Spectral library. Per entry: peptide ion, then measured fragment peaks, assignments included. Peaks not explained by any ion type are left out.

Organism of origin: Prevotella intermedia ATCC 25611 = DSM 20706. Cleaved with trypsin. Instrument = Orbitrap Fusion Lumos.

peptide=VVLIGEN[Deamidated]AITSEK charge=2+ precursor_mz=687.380
[129.102, 4] y1-18
[130.086, 2] y1-17
[147.113, 3] y1
[171.113, 2] int(IG)
[171.149, 42] a2
[185.165, 2] int(VL-28)
[199.144, 74] b2
[199.181, 22] int(LI-28)
[213.160, 5] int(VL)
[227.176, 6] int(LI)
[284.197, 3] int(LIG)
[300.156, 2] int(IGE)
[312.228, 42] b3
[363.188, 8] y3
[464.236, 18] y4
[531.770, 5] y10^2+
[577.320, 8] y5
[648.357, 24] y6
[763.383, 29] y7
[874.418, 3] y8-18
[892.425, 12] y8
[931.435, 6] y9-18
[949.447, 100] y9
[1044.527, 3] y10-18
[1062.531, 37] y10
[1175.615, 26] y11
Probability correct: 0.99